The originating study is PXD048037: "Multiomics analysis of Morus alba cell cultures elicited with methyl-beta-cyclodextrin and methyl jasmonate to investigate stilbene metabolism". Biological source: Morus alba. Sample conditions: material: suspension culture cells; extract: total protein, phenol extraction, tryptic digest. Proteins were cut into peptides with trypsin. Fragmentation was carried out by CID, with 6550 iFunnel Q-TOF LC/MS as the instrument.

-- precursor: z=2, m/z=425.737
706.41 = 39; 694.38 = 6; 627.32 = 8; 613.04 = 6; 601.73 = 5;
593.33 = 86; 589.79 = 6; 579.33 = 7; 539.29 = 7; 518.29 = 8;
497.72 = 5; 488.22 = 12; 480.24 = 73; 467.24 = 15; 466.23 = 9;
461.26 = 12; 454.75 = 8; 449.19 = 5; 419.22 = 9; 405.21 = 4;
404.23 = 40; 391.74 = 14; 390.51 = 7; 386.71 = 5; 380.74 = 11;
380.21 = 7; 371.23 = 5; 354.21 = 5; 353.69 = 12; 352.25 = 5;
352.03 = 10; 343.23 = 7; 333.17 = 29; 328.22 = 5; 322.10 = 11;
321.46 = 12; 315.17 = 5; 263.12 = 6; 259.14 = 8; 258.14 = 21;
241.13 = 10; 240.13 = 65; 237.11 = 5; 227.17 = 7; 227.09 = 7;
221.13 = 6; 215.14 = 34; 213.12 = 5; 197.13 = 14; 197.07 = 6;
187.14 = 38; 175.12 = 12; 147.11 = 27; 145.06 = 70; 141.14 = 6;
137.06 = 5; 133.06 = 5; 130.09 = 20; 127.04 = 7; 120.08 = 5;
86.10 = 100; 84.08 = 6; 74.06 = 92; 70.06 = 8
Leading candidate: (carb)-TLLFGEK, 90%
PTMs: carbamylation on the N-terminus
Chemical formula: C39H63N9O12
Calculated mass: 849.4596 Da
Matched intensity: 58%
Cleavages seen: 5 of 6
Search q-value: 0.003
Neutral mass: 849.459 Da
Order not shown by the fragments: G5-E6
Explained peaks:
74.06 immonium T
86.10 immonium L/I
120.08 immonium F
130.09 y1-NH3
145.06 b1
147.11 y1
240.13 b2-H2O
258.14 b2
315.17 y3-H2O
333.17 y3
343.23 a3
480.24 y4
518.29 b4
593.33 y5
706.41 y6